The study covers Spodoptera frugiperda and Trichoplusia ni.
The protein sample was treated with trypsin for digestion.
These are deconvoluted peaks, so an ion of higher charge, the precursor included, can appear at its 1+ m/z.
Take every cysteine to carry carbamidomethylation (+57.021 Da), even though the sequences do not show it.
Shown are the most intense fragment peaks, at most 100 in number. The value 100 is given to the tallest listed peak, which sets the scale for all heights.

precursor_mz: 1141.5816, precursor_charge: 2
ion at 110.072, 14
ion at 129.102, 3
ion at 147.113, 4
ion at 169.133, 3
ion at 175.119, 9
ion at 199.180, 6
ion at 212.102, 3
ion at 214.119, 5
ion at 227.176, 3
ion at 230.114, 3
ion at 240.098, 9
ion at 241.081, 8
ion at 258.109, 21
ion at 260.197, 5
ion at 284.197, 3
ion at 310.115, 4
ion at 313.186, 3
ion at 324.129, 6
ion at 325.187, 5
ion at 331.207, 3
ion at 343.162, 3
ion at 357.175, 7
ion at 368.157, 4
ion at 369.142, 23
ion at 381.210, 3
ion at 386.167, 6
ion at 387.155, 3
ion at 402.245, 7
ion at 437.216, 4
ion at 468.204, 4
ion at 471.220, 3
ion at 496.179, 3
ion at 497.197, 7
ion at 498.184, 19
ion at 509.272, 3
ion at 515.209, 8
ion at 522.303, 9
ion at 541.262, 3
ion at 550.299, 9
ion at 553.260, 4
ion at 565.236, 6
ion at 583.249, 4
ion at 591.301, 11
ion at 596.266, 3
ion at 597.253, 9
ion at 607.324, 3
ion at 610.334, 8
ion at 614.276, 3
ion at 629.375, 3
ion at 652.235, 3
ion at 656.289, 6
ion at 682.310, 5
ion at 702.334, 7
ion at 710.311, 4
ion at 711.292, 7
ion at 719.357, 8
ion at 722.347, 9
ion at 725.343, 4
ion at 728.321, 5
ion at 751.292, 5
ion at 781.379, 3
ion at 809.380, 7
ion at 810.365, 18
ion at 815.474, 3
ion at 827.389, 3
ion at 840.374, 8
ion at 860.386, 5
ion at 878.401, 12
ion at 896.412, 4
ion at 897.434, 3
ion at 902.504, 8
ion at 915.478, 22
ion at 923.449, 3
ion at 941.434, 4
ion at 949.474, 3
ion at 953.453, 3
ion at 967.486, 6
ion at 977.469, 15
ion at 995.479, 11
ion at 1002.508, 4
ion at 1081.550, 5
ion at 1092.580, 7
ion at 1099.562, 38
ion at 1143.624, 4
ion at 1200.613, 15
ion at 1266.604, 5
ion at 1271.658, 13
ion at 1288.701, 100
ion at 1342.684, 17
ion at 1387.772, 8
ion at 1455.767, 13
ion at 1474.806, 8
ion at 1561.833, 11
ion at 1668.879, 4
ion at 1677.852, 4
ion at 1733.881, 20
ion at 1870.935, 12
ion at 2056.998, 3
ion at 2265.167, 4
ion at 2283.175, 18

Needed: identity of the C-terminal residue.
Lysine (K).

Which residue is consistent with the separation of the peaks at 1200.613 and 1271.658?
Spacing 71.045 -> alanine (A), residue mass 71.037.

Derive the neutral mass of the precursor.
Applying (m/z − 1.00728) × 2 yields 2281.149 Da.

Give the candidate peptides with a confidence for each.
QEQEVNVIAATPSPVQTDDLK (0.99)

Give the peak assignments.
* 129.102 = y1-18
* 147.113 = y1
* 214.119 = int. VN
* 230.114 = a2
* 240.098 = b2-18
* 241.081 = b2-17
* 258.109 = b2
* 260.197 = y2
* 284.197 = int. VIA
* 313.186 = int. VNV
* 325.187 = int. PVQ
* 343.162 = int. EVN
* 357.175 = int. QEV
* 368.157 = b3-18
* 369.142 = b3-17
* 381.210 = int. PSPV
* 386.167 = b3
* 471.220 = int. QEVN
* 497.197 = b4-18
* 498.184 = b4-17
* 509.272 = int. PSPVQ
* 515.209 = b4
* 541.262 = int. PVQTD
* 591.301 = y5
* 596.266 = b5-18
* 597.253 = b5-17
* 614.276 = b5
* 656.289 = int. PVQTDD
* 702.334 = y6-17
* 710.311 = b6-18
* 711.292 = b6-17
* 719.357 = y6
* 728.321 = b6
* 809.380 = b7-18
* 810.365 = b7-17
* 827.389 = b7
* 915.478 = y8
* 923.449 = b8-17
* 1002.508 = y9
* 1081.550 = y10-18
* 1099.562 = y10
* 1200.613 = y11
* 1271.658 = y12
* 1342.684 = y13
* 1455.767 = y14
* 1668.879 = y16

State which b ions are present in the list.
b2, b3, b4, b5, b6 and b7.

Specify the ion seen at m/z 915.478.
Peak m/z 915.478 -> y8: the last 8 residues (PVQTDDLK), charge 1+.